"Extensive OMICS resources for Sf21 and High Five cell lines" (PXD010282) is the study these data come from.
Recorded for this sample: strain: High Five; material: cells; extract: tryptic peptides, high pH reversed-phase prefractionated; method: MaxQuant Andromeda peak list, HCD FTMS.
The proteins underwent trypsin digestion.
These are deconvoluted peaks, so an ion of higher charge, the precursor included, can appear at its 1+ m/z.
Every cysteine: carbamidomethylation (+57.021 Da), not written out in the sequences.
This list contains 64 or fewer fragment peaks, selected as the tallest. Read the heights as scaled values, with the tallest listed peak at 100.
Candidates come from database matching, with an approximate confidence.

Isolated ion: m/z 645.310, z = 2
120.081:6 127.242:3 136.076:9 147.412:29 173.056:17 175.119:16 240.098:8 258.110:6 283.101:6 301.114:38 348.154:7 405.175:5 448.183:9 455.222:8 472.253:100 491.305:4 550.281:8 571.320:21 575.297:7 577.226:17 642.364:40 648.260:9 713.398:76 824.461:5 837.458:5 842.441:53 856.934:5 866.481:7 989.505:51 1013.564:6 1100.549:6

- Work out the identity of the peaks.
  {"y1": 175.119, "y4": 472.253, "y5": 571.320, "y6": 642.364, "y7": 713.398, "y8": 842.441, "y9": 989.505, "b1": 173.056, "b2": 301.114, "b3": 448.183, "b4": 577.226, "b5": 648.260, "y4-17": 455.222, "y10-17": 1100.549, "y10-18^2+": 550.281, "b2-18": 283.101, "FEA internal": 348.154, "QFE internal": 405.175, "immonium F": 120.081}

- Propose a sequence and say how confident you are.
  [Carbamyl]-EQFEAAVPAER (90%)

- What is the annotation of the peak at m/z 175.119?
  m/z 175.119, ion y1, the last residue (R), charge 1+.

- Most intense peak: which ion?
  The peak at m/z 472.253 is y4: the last 4 residues (PAER), charge 1+.

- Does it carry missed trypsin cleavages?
  Count: 0.